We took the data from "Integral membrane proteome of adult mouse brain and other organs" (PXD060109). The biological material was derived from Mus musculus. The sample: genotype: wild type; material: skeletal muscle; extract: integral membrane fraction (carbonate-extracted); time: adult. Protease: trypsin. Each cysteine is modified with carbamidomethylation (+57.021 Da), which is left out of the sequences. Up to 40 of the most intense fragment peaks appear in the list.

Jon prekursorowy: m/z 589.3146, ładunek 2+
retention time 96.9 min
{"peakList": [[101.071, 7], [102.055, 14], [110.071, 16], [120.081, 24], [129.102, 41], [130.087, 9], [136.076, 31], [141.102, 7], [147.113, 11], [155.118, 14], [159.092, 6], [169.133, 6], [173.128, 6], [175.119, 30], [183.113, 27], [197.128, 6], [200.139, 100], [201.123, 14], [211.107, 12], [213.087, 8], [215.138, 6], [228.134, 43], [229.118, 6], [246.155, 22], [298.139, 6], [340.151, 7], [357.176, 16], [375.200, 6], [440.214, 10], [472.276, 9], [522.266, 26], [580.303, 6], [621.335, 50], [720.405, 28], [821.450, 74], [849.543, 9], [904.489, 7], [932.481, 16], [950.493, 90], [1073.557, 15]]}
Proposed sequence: NLETVVFEAR
Confidence: very strong
Formula: C52H84N14O17; Calculated monoisotopic mass: 1176.6139 Da; Error: +0.6 ppm; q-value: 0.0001; Species: Mus musculus; Neutral mass: 1176.615 Da; Residues the ladder does not order: N1-L2
Peak identities: 175.119 -> y1 +R, 246.155 -> y2 +A, 375.200 -> y3 +E, 522.266 -> y4 +F, 621.335 -> y5 +V, 720.405 -> y6 +V, 821.450 -> y7 +T, 950.493 -> y8 +E, 228.134 -> b2 +NL, 357.176 -> b3 +E, 211.107 -> b2-NH3, 340.151 -> b3-NH3, 440.214 -> b4-H2O, 200.139 -> a2, 580.303 -> prec-H2O^2, 173.128 -> internal TV-CO, 183.113 -> internal TV-H2O, 201.123 -> internal TV, 102.055 -> Imm-E, 120.081 -> Imm-F